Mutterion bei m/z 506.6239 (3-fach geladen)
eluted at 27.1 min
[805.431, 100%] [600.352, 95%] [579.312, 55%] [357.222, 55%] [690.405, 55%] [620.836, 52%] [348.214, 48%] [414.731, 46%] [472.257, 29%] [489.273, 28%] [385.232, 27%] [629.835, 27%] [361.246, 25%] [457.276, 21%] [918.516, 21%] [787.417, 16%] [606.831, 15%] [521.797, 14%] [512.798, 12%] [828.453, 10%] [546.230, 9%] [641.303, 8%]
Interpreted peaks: 348.214 = b6-18^2 | 357.222 = b6^2 | 361.246 = y3 | 414.731 = b7^2 | 472.257 = b4 | 512.798 = b9-18^2 | 521.797 = b9^2 | 579.312 = b10^2 | 600.352 = b5 | 620.836 = b11-18^2 | 629.835 = b11^2 | 690.405 = y6 | 787.417 = y7-18 | 805.431 = y7 | 828.453 = b7 | 918.516 = y8
Candidates:
1. RVESKLDLTDTIK [secure, 99%]
Elemental formula: C65H116N18O23
Explained intensity: 86%
Bonds covered: 7 of 12
Neutral mass: 1516.850 Da

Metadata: The sample was prepared from Arabidopsis thaliana. Experimental condition: strain: Col-0; time: 2.5 weeks growth; medium: soil, 16 hour photoperiod. The peptides result from digestion with trypsin. MS/MS acquired on Q Exactive.